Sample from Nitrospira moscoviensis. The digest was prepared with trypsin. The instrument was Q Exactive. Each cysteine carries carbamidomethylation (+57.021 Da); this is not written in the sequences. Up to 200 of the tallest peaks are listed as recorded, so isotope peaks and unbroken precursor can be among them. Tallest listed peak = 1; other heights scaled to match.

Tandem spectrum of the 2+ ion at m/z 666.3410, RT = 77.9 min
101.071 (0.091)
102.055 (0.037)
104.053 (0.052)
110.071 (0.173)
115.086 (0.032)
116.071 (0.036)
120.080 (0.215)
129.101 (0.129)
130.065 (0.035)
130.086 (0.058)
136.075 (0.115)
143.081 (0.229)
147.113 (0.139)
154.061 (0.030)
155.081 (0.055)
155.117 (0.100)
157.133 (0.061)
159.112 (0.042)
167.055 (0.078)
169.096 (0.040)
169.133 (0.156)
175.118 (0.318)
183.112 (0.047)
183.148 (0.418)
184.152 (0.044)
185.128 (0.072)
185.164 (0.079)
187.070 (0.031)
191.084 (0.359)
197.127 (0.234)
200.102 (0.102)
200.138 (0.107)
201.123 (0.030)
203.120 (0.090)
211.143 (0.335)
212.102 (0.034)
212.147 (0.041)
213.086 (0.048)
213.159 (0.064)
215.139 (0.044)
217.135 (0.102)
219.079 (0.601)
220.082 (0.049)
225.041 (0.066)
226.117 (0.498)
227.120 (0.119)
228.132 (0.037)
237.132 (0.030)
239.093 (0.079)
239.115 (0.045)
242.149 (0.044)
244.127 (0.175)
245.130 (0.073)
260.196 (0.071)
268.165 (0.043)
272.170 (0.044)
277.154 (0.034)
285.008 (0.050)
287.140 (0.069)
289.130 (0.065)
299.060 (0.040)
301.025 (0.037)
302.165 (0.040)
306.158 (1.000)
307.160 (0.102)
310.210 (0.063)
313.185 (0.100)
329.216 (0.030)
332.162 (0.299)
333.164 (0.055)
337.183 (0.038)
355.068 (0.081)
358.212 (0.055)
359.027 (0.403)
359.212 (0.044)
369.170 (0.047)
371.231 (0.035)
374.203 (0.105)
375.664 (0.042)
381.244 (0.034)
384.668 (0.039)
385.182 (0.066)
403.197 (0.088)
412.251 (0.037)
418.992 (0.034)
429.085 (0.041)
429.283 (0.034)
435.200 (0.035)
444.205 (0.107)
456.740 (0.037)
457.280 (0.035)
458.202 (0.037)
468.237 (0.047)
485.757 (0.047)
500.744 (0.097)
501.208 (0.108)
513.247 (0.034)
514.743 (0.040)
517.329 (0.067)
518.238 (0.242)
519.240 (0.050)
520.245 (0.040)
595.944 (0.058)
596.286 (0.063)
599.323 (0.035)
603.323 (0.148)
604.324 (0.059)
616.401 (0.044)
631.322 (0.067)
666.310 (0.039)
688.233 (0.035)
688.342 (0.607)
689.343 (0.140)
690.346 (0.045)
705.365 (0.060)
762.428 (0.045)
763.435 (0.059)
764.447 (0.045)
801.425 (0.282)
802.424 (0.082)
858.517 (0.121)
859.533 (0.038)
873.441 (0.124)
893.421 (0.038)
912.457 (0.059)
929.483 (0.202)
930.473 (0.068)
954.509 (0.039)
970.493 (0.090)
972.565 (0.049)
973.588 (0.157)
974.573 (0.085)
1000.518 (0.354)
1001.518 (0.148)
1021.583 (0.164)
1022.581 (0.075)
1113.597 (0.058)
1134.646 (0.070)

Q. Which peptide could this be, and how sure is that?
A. SMIAQLGLPDMR
Probability correct: 99%

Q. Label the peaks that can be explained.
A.
y2+: 306.158
y6+: 688.342
b2+: 219.079
a2+: 191.084
y9+: 1000.518
y1+: 175.118
b3+: 332.162
y7+: 801.425
y4+: 518.238
y8+: 929.483
y9+ isotope: 1001.518
y6+ isotope: 689.343
y4-NH3+: 501.208
y2+ isotope: 307.160
int IAQ: 313.185
Imm-Q: 101.071
b4+: 403.197
y7+ isotope: 802.424
y5+: 631.322
y2-NH3+: 289.130
y8-NH3+: 912.457
y10+: 1113.597
b3+ isotope: 333.164
Imm-M: 104.053
y4+ isotope: 519.240
b2+ isotope: 220.082
y6+ 2nd isotope: 690.346
int GLP: 268.165
int QLGL: 412.251
b5-H2O+: 513.247

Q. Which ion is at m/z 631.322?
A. m/z 631.322 = y5+; the last 5 residues (LPDMR), charge 1+.

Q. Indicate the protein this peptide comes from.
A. 1-deoxy-D-xylulose 5-phosphate reductoisomerase (dxr, A0A0K2GA35), residues 254 to 265.